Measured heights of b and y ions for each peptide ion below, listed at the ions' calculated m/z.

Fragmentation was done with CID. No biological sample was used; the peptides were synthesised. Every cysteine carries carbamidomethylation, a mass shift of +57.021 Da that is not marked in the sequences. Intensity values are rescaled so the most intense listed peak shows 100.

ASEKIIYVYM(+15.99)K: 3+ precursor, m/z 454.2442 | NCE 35
#1 147.113: 3% [y1]
#2 159.076: 7% [b2]
#3 229.109: 4% [y3^2+]
#4 265.153: 1% [b5^2+]
#5 278.644: 33% [y4^2+]
#6 288.119: 1% [b3]
#7 294.148: 9% [y2]
#8 321.695: 23% [b6^2+]
#9 360.175: 85% [y5^2+]
#10 403.226: 52% [b7^2+]
#11 416.214: 15% [b4]
#12 416.717: 15% [y6^2+]
#13 457.212: 2% [y3]
#14 473.259: 1% [y7^2+]
#15 529.298: 33% [b5]
#16 534.292: 3% [b9^2+]
#17 537.307: 6% [y8^2+]
#18 556.280: 88% [y4]
#19 601.828: 100% [y9^2+]
#20 607.810: 4% [b10^2+]
#21 642.382: 74% [b6]
#22 645.344: 43% [y10^2+]
#23 719.343: 59% [y5]
#24 805.445: 48% [b7]
#25 832.427: 1% [y6]
#26 904.514: 3% [b8]
#27 945.511: 1% [y7]
#28 1067.577: 1% [b9]

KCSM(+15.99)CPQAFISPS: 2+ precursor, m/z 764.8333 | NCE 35
#1 289.133: 1% [b2]
#2 290.135: 35% [y3]
#3 376.165: 2% [b3]
#4 390.646: 3% [b6^2+]
#5 403.219: 7% [y4]
#6 490.193: 3% [b8^2+]
#7 523.200: 8% [b4]
#8 550.287: 16% [y5]
#9 563.728: 4% [b9^2+]
#10 620.270: 14% [b10^2+]
#11 621.324: 5% [y6]
#12 663.786: 36% [b11^2+]
#13 683.231: 18% [b5]
#14 712.312: 100% [b12^2+]
#15 780.284: 2% [b6]
#16 846.436: 9% [y8]
#17 908.342: 9% [b7]
#18 979.379: 34% [b8]
#19 1006.466: 5% [y9]
#20 1126.448: 23% [b9]
#21 1153.502: 3% [y10]
#22 1239.532: 93% [b10]
#23 1240.534: 40% [y11]
#24 1326.564: 70% [b11]
#25 1400.564: 3% [y12]

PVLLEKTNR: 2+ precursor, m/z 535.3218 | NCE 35
#1 175.119: 3% [y1]
#2 197.128: 31% [b2]
#3 259.656: 1% [y4^2+]
#4 289.162: 5% [y2]
#5 310.213: 36% [b3]
#6 324.177: 2% [y5^2+]
#7 380.719: 5% [y6^2+]
#8 390.210: 27% [y3]
#9 391.245: 4% [b7^2+]
#10 423.297: 14% [b4]
#11 437.261: 100% [y7^2+]
#12 448.266: 1% [b8^2+]
#13 486.795: 22% [y8^2+]
#14 518.305: 44% [y4]
#15 552.339: 14% [b5]
#16 647.347: 62% [y5]
#17 680.434: 8% [b6]
#18 760.431: 60% [y6]
#19 781.482: 3% [b7]
#20 873.515: 62% [y7]
#21 895.525: 4% [b8]
#22 972.584: 3% [y8]

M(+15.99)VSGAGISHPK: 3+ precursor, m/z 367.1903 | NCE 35
#1 147.113: 1% [y1]
#2 191.116: 1% [y3^2+]
#3 234.632: 11% [y4^2+]
#4 244.166: 20% [y2]
#5 247.111: 11% [b2]
#6 291.174: 9% [y5^2+]
#7 319.685: 25% [y6^2+]
#8 334.143: 5% [b3]
#9 381.224: 4% [y3]
#10 383.714: 15% [y8^2+]
#11 391.165: 1% [b4]
#12 427.230: 100% [y9^2+]
#13 428.703: 11% [b9^2+]
#14 462.202: 3% [b5]
#15 468.257: 52% [y4]
#16 476.764: 14% [y10^2+]
#17 477.229: 14% [b10^2+]
#18 519.223: 21% [b6]
#19 581.341: 3% [y5]
#20 632.307: 1% [b7]
#21 638.362: 5% [y6]
#22 709.399: 1% [y7]
#23 719.339: 1% [b8]
#24 766.421: 1% [y8]
#25 853.453: 1% [y9]
#26 856.398: 1% [b9]

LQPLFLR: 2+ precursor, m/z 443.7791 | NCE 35
#1 175.119: 1% [y1]
#2 242.150: 46% [b2]
#3 274.681: 1% [y4^2+]
#4 288.203: 1% [y2]
#5 323.208: 7% [y5^2+]
#6 339.203: 1% [b3]
#7 387.237: 1% [y6^2+]
#8 435.271: 4% [y3]
#9 452.287: 1% [b4]
#10 548.355: 1% [y4]
#11 599.355: 1% [b5]
#12 645.408: 100% [y5]
#13 712.439: 1% [b6]
#14 773.467: 1% [y6]